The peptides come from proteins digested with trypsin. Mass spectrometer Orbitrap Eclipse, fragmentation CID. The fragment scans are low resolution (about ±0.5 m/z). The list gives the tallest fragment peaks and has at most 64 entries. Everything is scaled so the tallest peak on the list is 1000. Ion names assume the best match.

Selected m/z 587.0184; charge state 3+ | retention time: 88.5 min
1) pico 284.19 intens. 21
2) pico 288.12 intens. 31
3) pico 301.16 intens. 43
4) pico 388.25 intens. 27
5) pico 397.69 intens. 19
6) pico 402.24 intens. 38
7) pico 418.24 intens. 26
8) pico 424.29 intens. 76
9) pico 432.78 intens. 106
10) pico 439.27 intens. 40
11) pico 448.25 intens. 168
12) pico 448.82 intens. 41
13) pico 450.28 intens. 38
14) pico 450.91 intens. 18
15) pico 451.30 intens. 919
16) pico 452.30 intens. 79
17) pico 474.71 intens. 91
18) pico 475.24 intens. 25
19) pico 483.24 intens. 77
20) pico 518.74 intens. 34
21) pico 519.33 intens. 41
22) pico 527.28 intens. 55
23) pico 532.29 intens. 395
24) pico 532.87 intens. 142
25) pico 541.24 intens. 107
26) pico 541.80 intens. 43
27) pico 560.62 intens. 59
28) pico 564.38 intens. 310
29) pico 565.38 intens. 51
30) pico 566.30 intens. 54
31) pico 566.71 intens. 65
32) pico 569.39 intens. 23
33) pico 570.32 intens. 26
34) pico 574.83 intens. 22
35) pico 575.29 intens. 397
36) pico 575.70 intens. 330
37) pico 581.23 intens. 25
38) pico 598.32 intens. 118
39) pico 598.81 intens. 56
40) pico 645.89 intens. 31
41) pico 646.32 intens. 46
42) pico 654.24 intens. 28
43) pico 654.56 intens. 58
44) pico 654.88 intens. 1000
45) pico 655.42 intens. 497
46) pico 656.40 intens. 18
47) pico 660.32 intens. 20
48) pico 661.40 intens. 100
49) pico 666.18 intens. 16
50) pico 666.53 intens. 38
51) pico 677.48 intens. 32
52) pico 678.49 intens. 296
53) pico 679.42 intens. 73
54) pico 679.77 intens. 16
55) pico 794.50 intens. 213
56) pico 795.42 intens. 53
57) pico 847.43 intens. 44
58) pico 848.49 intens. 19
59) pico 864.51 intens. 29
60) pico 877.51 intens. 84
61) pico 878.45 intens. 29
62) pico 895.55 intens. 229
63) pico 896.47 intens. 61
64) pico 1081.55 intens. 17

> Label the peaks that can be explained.
y1 +K[TMTpro] at 451.30; y2 +L at 564.38; y3 +N at 678.49; y4 +W at 864.51; y4 2+ at 432.78; y5 2+ +T at 483.24; b1 +[TMTpro]-I at 418.24; b2 +T at 519.33; b3 +F at 666.53; b4 +Q at 794.50; b5 +T at 895.55; b5 2+ at 448.25; b6 +W at 1081.55; b6 2+ at 541.24; b7 2+ +N at 598.32; b8 2+ +L at 654.88; y3-NH3 at 661.40; b5-H2O at 877.51; b6-H2O 2+ at 532.29; b8-H2O 2+ at 645.89; y5-NH3 2+ or y5-H2O 2+ at 474.71; y1 iso1 at 452.30; y2 iso1 at 565.38; y3 iso1 at 679.42; b4 iso1 at 795.42; b5-H2O iso1 at 878.45; b5 iso1 at 896.47

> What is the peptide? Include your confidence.
1. [TMTpro]-ITFQTWNLK[TMTpro] - 0.99

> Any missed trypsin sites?
No missed cleavages.

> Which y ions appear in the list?
y1, y2, y3, y4 and y5.

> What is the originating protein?
Sugar ABC transporter substrate-binding protein (J4032_19830, A0ABY3WMR2), residues 47 to 55 (other genes whose proteins hold it: 1).

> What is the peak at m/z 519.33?
Peak m/z 519.33 -> b2: the first 2 residues (IT), charge 1+.